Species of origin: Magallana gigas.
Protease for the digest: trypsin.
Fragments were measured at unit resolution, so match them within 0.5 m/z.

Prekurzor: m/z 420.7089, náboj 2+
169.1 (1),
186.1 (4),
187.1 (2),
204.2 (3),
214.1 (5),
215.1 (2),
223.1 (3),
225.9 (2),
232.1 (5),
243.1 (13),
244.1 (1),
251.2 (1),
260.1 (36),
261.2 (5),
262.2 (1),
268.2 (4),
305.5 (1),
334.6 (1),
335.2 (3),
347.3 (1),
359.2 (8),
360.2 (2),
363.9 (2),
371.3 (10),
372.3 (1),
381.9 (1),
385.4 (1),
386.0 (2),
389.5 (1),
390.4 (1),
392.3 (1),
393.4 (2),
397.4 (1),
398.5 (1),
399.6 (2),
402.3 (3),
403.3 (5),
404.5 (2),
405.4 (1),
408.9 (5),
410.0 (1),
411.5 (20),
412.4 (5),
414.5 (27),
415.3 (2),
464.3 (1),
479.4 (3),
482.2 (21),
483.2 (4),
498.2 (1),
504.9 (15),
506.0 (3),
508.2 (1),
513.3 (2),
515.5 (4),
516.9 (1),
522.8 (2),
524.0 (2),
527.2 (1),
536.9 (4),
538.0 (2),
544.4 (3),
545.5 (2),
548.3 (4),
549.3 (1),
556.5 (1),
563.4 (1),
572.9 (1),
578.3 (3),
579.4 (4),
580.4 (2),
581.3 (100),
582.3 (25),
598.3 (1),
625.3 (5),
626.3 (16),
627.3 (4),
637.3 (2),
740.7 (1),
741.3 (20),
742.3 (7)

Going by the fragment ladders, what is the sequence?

Precursor record: m/z 420.7089 | charge 2+ | neutral mass 839.403 Da.

Series: y; read from: C-terminus; start: water plus a proton (19.018):
y2 204.2: +185.2 = a gap that may be A + N, or G + K/Q (this step gives no order)
y3 335.2: +131.0 = M
y4 482.2: +147.0 = F
y5 581.3: +99.1 = V
y6 741.3: +160.0 = C(+57.02)
Taking the last y ion from MH+ leaves 99.1 = V

b ladder as read from the N-terminus, with a proton (1.007) as the base:
b2 260.1: +259.1 = a gap that may be C(+57.02) + V, or K/Q + M (this step gives no order)
b3 359.2: +99.1 = V

Together the steps give VC[Carbamidomethyl]VFM[185.2 Da], with each open stretch written as its mass.

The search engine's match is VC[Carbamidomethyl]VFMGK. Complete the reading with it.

GK weighs 185.116, for the gap of 185.2.
Its calculated mass is 839.403 Da, and the precursor gives 839.403.

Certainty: 99%
Fragment ions:
186.1	y2-H2O
204.2	y2
232.1	a2
243.1	b2-NH3
260.1	b2
335.2	y3
359.2	b3
360.2	b3 13C
371.3	y6++
411.5	parent-H2O++
482.2	y4
483.2	y4 13C
581.3	y5
582.3	y5 13C
741.3	y6
742.3	y6 13C